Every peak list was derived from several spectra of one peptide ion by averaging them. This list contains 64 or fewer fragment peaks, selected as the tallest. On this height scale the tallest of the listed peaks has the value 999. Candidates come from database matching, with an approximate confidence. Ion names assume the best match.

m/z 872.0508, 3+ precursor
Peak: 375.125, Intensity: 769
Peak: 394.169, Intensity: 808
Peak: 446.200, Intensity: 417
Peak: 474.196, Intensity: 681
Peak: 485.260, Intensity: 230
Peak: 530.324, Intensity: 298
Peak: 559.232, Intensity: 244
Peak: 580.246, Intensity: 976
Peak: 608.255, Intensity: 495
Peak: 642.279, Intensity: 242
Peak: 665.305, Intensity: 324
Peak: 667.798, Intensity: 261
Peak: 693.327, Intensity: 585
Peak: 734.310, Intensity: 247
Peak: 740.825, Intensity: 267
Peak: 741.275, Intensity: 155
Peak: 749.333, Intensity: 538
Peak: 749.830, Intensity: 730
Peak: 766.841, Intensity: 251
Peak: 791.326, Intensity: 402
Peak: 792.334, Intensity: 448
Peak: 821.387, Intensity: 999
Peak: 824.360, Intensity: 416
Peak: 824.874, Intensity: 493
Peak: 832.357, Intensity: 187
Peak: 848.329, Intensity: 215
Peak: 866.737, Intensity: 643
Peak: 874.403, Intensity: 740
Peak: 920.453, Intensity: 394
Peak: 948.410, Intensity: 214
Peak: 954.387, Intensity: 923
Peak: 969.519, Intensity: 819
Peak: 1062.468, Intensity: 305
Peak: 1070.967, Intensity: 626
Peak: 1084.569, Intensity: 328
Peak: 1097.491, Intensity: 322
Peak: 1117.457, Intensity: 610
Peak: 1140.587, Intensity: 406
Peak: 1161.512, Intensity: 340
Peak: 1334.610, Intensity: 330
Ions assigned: 375.125 b(3)+, 394.169 y(3)+, 446.200 a(4)+, 474.196 b(4)+, 580.246 y(4)+, 667.798 y(11)++, 693.327 y(5)+, 734.310 b(6)+, 740.825 y(12)-NH3++, 749.333 y(12)++, 749.830 y(12)++ 13C, 791.326 b(7)+, 821.387 y(6)+, 920.453 y(7)+, 954.387 b(8)+, 1062.468 y(17)-NH3++, 1070.967 y(17)++, 1117.457 b(9)+, 1334.610 y(11)+
Top hit: C(+57.02)VDVPYGYYYN(+0.98)GNQVQLWSC(+57.02)K
Assignment confidence: 0.75
Next best: C(+57.02)VDVPYGYYYNGN(+0.98)QVQLWSC(+57.02)K, 0.15; C(+57.02)VDVPYGYYYNGNQ(+0.98)VQLWSC(+57.02)K, 0.05
The doubt is over which residue is modified.

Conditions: Sample source (organism): Zea mays. The technique used to fragment the peptides was CID.